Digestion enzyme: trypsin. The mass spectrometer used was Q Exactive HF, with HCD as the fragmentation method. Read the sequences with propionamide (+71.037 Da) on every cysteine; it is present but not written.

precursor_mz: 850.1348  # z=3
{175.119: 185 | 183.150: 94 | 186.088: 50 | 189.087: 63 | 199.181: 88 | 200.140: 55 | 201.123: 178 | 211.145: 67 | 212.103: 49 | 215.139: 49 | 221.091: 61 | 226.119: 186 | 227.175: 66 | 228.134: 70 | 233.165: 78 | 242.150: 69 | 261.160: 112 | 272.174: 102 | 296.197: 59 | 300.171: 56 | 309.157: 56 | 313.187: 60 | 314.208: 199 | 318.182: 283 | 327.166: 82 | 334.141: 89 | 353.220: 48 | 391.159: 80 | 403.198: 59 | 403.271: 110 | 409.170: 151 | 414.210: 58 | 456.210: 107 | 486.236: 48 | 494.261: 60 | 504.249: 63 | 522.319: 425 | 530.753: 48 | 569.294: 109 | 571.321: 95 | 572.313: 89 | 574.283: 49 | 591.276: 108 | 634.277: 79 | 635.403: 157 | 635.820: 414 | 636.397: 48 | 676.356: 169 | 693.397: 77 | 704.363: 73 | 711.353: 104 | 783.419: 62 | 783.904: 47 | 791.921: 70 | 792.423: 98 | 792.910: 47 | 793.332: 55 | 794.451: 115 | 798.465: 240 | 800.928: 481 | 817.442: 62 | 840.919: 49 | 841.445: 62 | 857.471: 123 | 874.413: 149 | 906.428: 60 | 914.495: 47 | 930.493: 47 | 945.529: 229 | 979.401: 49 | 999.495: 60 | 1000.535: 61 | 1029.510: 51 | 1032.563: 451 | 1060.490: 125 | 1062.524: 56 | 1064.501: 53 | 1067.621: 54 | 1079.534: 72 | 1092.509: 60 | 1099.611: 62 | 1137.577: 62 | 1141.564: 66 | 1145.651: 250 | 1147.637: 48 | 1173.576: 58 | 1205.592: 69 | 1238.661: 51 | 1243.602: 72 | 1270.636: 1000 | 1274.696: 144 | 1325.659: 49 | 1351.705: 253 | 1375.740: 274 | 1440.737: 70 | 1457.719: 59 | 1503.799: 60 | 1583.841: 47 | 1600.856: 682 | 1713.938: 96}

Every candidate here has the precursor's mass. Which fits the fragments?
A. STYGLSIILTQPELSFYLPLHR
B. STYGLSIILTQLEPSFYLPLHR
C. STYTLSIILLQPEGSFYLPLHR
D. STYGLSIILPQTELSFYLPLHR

The peptide is STYGLSIILPQTELSFYLPLHR (D). Ion matches (b and y): 14 for A, 12 for B, 7 for C and 16 for D.

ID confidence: very strong
Assignments:
ion	m/z
y1	175.119
b2	189.087
internal-LSI-H2O	296.197
internal-PQT-H2O	309.157
internal-LSI	314.208
internal-PQT	327.166
b3-H2O	334.141
b4-H2O	391.159
b4	409.170
internal-PQTE	456.210
b5-H2O	504.249
y4	522.319
internal-PQTEL	569.294
b6-H2O	591.276
y5	635.403
b7-H2O	704.363
y13-H2O²⁺	791.921
y13-NH3²⁺	792.423
y6	798.465
y13²⁺	800.928
b8-H2O	817.442
y14²⁺	857.471
y7	945.529
y8	1032.563
y9	1145.651
b12	1274.696
y11	1375.740
y12	1503.799
y13-NH3	1583.841
y13	1600.856
y14	1713.938